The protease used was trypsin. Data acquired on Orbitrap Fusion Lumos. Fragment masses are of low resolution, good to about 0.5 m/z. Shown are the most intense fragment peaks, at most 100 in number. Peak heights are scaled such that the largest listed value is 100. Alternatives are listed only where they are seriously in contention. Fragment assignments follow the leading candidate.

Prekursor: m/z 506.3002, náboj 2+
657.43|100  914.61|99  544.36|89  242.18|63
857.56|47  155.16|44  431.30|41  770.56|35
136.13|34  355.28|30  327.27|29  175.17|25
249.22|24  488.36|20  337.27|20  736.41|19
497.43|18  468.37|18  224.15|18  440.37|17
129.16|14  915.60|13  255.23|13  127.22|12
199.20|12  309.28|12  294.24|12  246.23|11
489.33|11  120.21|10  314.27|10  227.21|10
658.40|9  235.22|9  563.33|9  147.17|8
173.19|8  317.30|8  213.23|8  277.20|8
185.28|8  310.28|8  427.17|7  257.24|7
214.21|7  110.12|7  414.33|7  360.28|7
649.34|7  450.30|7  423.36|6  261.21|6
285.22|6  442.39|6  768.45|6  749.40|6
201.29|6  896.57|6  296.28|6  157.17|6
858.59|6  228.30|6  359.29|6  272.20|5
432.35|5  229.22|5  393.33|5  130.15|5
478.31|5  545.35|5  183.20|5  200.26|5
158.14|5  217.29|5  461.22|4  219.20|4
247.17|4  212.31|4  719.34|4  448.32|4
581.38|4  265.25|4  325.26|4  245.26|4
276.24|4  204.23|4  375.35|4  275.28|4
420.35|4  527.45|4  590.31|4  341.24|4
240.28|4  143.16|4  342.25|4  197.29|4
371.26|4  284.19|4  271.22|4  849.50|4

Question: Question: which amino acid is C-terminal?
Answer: R, arginine.

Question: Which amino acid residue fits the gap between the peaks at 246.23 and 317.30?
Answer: With a residue mass of 71.04, alanine (A) matches the gap of 71.07.

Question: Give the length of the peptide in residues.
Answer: The peptide has 10 residues.

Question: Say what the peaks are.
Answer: 175.17 = y(1) +R, 246.23 = y(2) +A, 317.30 = y(3) +A, 431.30 = y(4) +N, 544.36 = y(5) +I, 657.43 = y(6) +L, 770.56 = y(7) +L, 857.56 = y(8) +S, 914.61 = y(9) +G, 155.16 = b(2) +PG, 242.18 = b(3) +S, 355.28 = b(4) +L, 468.37 = b(5) +L, 581.38 = b(6) +I, 157.17 = y(1)-18, 896.57 = y(9)-18, 224.15 = b(3)-18, 337.27 = b(4)-18, 450.30 = b(5)-18, 563.33 = b(6)-18, 127.22 = a(2), 327.27 = a(4), 440.37 = a(5), 497.43 = parent-18^2, 432.35 = y(4) isotope, 545.35 = y(5) isotope, 658.40 = y(6) isotope, 858.59 = y(8) isotope, 915.60 = y(9) isotope

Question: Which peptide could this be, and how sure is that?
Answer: PGSLLINAAR, probability 0.99